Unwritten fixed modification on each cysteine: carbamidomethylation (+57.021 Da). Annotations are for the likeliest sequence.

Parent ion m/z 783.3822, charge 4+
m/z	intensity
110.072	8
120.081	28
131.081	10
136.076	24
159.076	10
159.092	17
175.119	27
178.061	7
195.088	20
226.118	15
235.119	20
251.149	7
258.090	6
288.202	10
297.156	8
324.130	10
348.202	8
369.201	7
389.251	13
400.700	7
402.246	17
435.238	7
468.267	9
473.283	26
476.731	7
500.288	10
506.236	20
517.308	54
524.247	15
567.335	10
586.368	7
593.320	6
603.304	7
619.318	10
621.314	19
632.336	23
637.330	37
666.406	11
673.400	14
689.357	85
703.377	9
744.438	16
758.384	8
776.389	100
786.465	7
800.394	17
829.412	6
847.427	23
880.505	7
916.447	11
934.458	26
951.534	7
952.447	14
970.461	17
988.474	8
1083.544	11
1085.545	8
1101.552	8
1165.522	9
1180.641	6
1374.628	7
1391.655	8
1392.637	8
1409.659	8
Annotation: 175.119 (y1), 288.202 (y2), 389.251 (y3), 517.308 (y4), 632.336 (y5), 689.357 (y6), 776.389 (y7), 847.427 (y8), 934.458 (y9), 758.384 (y7-18), 829.412 (y8-18), 916.447 (y9-18), 988.474 (y10-17), 131.081 (AS-28 internal), 159.076 (AS internal), 235.119 (PH internal), 251.149 (HI internal), 348.202 (PHI internal), 435.238 (SPHI internal), 110.072 (imm. H), 120.081 (imm. F), 136.076 (imm. Y), 159.092 (imm. W)
Sequences that fit:
1. HESIIYSTIWSPHIPGCFASASGDQTLR [0.90]
PTMs: only the fixed ones | Chemical formula: C139H208N38O43S | Theoretical neutral mass: 3129.4978 Da | Mass error: +0.6 ppm | Backbone bonds with an ion: 9 of 27 | Protein match: Peroxisomal targeting signal 2 receptor (PEX7, O00628) | Residues: 154-181 | Species: Homo sapiens | Measured neutral mass: 3129.500 Da | Residues whose order the peaks leave open: H1-A19

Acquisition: Sample organism: Homo sapiens. MS/MS fragmentation: HCD.